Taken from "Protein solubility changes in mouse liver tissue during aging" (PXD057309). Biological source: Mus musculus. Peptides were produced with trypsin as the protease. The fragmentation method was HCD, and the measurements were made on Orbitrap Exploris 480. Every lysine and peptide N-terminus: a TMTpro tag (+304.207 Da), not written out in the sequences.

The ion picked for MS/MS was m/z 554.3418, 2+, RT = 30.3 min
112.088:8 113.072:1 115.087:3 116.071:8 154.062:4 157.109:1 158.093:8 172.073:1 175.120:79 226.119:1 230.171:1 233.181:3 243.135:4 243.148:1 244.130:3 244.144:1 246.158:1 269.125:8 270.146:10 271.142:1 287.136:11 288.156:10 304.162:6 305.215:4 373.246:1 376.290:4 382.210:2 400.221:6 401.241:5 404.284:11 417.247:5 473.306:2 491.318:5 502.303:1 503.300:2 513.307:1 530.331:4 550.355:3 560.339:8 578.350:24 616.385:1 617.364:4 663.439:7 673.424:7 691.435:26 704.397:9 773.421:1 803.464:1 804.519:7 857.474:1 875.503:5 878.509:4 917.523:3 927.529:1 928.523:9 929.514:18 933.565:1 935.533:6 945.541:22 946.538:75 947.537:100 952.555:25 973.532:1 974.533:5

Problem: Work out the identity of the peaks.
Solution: {"y1": 175.120, "y2": 304.162, "y3": 417.247, "y4": 530.331, "y5": 617.364, "y6": 704.397, "b1": 404.284, "b2": 491.318, "b3": 578.350, "b4": 691.435, "b5": 804.519, "b6": 933.565, "y1-H2O": 157.109, "y1-NH3": 158.093, "y2-NH3": 287.136, "y3-NH3": 400.221, "y4-NH3": 513.307, "b2-H2O": 473.306, "b3-H2O": 560.339, "b4-H2O": 673.424, "a1": 376.290, "a3": 550.355, "a4": 663.439, "internal SSL-H2O": 270.146, "internal SSL": 288.156, "internal SSLI": 401.241, "imm R-NH3": 112.088, "cleaved tag": 305.215}

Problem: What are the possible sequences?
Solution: VSSLIER (prob. 99%)

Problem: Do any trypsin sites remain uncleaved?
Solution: No missed cleavages.

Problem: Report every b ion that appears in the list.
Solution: b1, b2, b3, b4, b5 and b6.

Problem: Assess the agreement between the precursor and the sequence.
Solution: Error in ppm: +6.3 (calculated m/z 554.3383).

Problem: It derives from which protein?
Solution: Protein disulfide-isomerase A5 (Pdia5, Q921X9), residues 24 to 30.